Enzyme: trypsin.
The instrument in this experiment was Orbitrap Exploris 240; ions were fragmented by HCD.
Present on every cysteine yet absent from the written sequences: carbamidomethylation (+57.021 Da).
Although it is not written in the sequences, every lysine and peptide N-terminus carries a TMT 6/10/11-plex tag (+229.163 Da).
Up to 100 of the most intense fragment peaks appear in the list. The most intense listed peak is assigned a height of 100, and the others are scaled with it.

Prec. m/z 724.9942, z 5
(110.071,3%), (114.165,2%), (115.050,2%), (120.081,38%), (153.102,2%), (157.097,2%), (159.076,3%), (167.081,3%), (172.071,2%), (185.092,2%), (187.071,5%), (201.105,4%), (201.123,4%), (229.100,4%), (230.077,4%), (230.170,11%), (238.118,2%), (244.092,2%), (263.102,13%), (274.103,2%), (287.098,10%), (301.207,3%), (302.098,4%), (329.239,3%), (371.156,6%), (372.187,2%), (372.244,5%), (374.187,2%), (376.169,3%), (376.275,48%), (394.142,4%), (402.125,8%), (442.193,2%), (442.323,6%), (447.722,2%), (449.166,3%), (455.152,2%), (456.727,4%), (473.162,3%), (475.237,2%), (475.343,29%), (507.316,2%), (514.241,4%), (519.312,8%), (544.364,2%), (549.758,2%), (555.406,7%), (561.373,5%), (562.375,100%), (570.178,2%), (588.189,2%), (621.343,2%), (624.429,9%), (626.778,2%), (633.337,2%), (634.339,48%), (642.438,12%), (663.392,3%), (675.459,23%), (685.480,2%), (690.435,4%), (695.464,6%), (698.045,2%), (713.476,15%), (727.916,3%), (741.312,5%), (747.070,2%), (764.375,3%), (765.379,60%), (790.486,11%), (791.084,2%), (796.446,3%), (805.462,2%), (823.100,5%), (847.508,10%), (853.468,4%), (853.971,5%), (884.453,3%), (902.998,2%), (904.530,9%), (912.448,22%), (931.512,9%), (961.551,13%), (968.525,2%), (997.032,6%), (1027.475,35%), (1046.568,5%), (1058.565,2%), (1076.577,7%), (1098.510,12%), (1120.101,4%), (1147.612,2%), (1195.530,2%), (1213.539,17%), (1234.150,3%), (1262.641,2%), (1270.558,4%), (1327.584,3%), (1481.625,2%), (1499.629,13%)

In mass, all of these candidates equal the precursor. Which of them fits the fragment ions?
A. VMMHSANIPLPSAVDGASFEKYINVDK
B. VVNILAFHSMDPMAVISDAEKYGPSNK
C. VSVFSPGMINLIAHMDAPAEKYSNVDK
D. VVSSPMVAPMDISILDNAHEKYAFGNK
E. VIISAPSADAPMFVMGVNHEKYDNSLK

E, which is VIISAPSADAPMFVMGVNHEKYDNSLK. The b and y ions that match come to 2 for A, 2 for B, 2 for C, 2 for D and 23 for E.

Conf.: secure, 99%
Identified fragments: 376.275 = y1, 120.081 = imm F, 713.476 = b5, 642.438 = b4, 230.170 = whole tag, 931.512 = y12^2+, 624.429 = b4-H2O, 555.406 = b3, 997.032 = y13^2+, 371.156 = internal PSAD, 695.464 = b5-H2O, 442.323 = b2, 823.100 = y17^3+, 853.971 = y10^2+ iso1, 1046.568 = y14^2+, 853.468 = y10^2+, 690.435 = y4, 1120.101 = y15^2+, 796.446 = y9^2+, 376.169 = internal PMF, 110.071 = imm H, 727.916 = y8^2+, 329.239 = b1, 663.392 = y7^2+, 1234.150 = y17^2+, 475.237 = internal PMFV, 685.480 = a5, 902.998 = y11^2+, 747.070 = y15^3+, 805.462 = y5, 442.193 = internal PSADA, 698.045 = y14^3+, 621.343 = y12^3+, 274.103 = internal SAD, 968.525 = y6
Probable second peptide in the scan: AAFDMFDADGGGDISVK/3 at m/z 725.37, with 372.244 = b2, 475.343 = y2, 519.312 = b3, 562.375 = y3, 634.339 = b4, 675.459 = y4, 765.379 = b5, 790.486 = y5, 847.508 = y6, 904.530 = y7, 912.448 = b6, 961.551 = y8, 1027.475 = b7, 1076.577 = y9, 1098.510 = b8, 1147.612 = y10, 1213.539 = b9, 1262.641 = y11, 1270.558 = b10, 1327.584 = b11, 1499.629 = b13